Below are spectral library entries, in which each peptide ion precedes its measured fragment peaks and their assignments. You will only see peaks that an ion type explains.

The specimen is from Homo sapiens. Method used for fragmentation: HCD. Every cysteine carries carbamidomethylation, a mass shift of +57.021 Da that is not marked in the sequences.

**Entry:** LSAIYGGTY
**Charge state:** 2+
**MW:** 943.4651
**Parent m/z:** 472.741
         m/z     Height %          ion
     136.076         54.5   immonium Y
     159.077          6.1  internal SA
     173.129         21.1           a2
     182.082        100.0           y1
     183.113         14.2       b2-H2O
     201.124         28.4           b2
     216.098         10.0 internal GGT
     254.150         51.7       b3-H2O
     265.119         17.4       y2-H2O
     272.161         39.7           b3
     283.129         25.4           y2
     322.140         17.1       y3-H2O
     357.250         27.9           a4
     379.161         73.6       y4-H2O
     385.245         14.0           b4
     435.224         13.5 internal SAIY
     520.314          6.1           a5
     542.225         41.1       y5-H2O
     548.308          5.8           b5
     560.234         25.3           y5
     655.309          9.6       y6-H2O
     726.346         26.1       y7-H2O
     745.388         11.1       b8-H2O
     813.379         23.6       y8-H2O
Est. probability: 99%

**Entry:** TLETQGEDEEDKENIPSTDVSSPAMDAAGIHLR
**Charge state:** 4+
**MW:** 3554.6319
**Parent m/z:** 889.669
         m/z     Height %          ion
     175.120          7.9           y1
     185.093          7.8  internal PS
     187.145         65.4           a2
     215.140         41.2           b2
     344.183         16.9           b3
     401.168         34.3 internal PSTD
     415.165          9.1 internal PAMD
     425.262         17.9           y3
     445.230          8.6           b4
     500.236         21.1 internal PSTDV
     576.306         34.6        y11²⁺
     587.269         11.0 internal PSTDVS
     595.370         22.8           y5
     608.970         29.7        y18³⁺
     619.816          9.1        y12²⁺
     663.339         12.1        y13²⁺
     666.407         24.2           y6
     737.443         25.9           y7
     770.394          8.3        y15²⁺
     770.903         10.1   y15²⁺ iso1
     809.842         17.5        b14²⁺
     852.479         23.3           y8
     857.372          9.5    b15-H2O²⁺
     866.386         19.2        b15²⁺
     912.952        100.0        y18²⁺
     983.512         20.6           y9
    1054.543          9.6          y10
    1151.602         67.3          y11
    1238.638         19.3          y12
    1325.673         32.5          y13
    1731.758         16.9          b15
Est. probability: 99%

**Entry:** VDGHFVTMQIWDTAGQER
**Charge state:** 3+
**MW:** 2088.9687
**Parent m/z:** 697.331
         m/z     Height %          ion
     159.092         66.6   immonium W
     175.118          7.0           y1
     260.107          4.9  internal MQ
     302.114         12.1  internal WD
     304.161          7.3           y2
     472.716          4.3     y8-H2O²⁺
     473.208         16.9     y8-NH3²⁺
     481.724         19.8         y8²⁺
     489.243         66.6           y4
     508.237         34.5         b9²⁺
     542.273          4.0       y5-H2O
     556.256          8.4           b5
     560.280         32.6           y5
     564.779          8.9        b10²⁺
     655.320         12.0           b6
     657.822          8.8        b11²⁺
     661.327         50.1           y6
     756.373         14.8           b7
     758.348         10.1       y7-H2O
     776.353        100.0           y7
     887.407         18.3           b8
     944.424         11.9       y8-H2O
     962.432         84.3           y8
    1015.468         54.3           b9
    1075.517         15.8           y9
    1128.551         38.7          b10
    1129.554         39.5     b10 iso1
Est. probability: 99%

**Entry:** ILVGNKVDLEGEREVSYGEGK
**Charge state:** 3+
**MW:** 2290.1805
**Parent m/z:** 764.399
         m/z     Height %          ion
     199.180        100.0           a2
     204.134         79.5           y2
     227.175         99.1           b2
     390.199         27.0           y4
     399.234         18.9 internal VGNK
     640.292         24.1           y6
     655.988         20.7        y18³⁺
     689.009         31.3        y19³⁺
     726.704         24.2        y20³⁺
     726.852         25.3        y13²⁺
     784.369         33.4        y14²⁺
     833.901         54.6        y15²⁺
     897.945         16.9        y16²⁺
     974.966         19.0    y18-NH3²⁺
     983.477         52.9        y18²⁺
    1033.015         52.3        y19²⁺
    1089.545         17.6        y20²⁺
    1210.568         20.5          y11
    1567.735         31.2          y14
    1666.801         17.4          y15
Est. probability: 99%